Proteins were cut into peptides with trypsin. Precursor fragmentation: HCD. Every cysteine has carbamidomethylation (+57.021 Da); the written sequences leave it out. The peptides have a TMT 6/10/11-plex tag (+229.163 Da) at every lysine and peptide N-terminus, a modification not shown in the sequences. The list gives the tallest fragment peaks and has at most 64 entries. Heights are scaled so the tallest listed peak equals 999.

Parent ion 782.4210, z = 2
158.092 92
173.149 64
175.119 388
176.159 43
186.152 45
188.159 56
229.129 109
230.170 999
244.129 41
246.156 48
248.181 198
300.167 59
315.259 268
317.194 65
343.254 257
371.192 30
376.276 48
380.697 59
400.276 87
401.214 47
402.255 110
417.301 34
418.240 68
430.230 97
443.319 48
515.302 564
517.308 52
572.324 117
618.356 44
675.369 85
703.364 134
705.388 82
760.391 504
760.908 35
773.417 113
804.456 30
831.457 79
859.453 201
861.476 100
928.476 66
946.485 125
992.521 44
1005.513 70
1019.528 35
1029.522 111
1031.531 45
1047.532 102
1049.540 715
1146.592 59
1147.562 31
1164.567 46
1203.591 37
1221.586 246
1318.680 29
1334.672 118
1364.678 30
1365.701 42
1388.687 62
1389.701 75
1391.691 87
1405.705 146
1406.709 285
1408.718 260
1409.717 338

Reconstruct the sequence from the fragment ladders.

The precursor ion at m/z 782.4210 carries charge 2+, so its neutral mass is 1562.827 Da.

Reading the y ions from the C-terminus, with water plus a proton (19.018) as the start:
y1 175.119: +156.101 = R
y2 246.156: +71.037 = A
y3 317.194: +71.038 = A
y4 418.240: +101.046 = T
y5 517.308: +99.068 = V
y6 618.356: +101.048 = T
y7 705.388: +87.032 = S
y8 804.456: +99.068 = V
y9 861.476: +57.020 = G
y10 992.521: +131.045 = M
y11 1049.540: +57.019 = G
y12 1164.567: +115.027 = D
y13 1221.586: +57.019 = G
From the last y ion up to MH+: 342.25 = L/I with the terminal +229.16

b ions read from the N-terminal end; the starting point is a proton (1.007):
b1 343.254: +342.247 = L/I with the terminal +229.16
b2 400.276: +57.022 = G
b3 515.302: +115.026 = D
b4 572.324: +57.022 = G
b5 703.364: +131.040 = M
b6 760.391: +57.027 = G
b7 859.453: +99.062 = V
b8 946.485: +87.032 = S
b9 1047.532: +101.047 = T
b10 1146.592: +99.060 = V
b12 1318.680: +172.088 = a gap (could be A + T, in either order)
MH+ - H2O - last b ion: 227.14 = a gap (could be A + R, or L/I + N, or Q + V, in either order)

It matches LGDGMGVSTVTAAR, which is 1562.829 Da by calculation. The mass differences alone cannot distinguish L from I.

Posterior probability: 99%
Interpreted peaks: 158.092 (y(1)-NH3), 175.119 (y(1)), 229.129 (y(2)-NH3), 230.170 (cleaved tag), 244.129 (GVS internal), 246.156 (y(2)), 300.167 (y(3)-NH3), 315.259 (a(1)), 317.194 (y(3)), 343.254 (b(1)), 400.276 (b(2)), 401.214 (y(4)-NH3), 418.240 (y(4)), 515.302 (b(3)), 517.308 (y(5)), 572.324 (b(4)), 618.356 (y(6)), 675.369 (a(5)), 703.364 (b(5)), 705.388 (y(7)), 760.391 (b(6)), 773.417 (parent-H2O²⁺), 804.456 (y(8)), 831.457 (a(7)), 859.453 (b(7)), 861.476 (y(9)), 928.476 (b(8)-H2O), 946.485 (b(8)), 992.521 (y(10)), 1029.522 (b(9)-H2O), 1031.531 (y(11)-H2O), 1047.532 (b(9)), 1049.540 (y(11)), 1146.592 (b(10)), 1164.567 (y(12)), 1221.586 (y(13)), 1318.680 (b(12))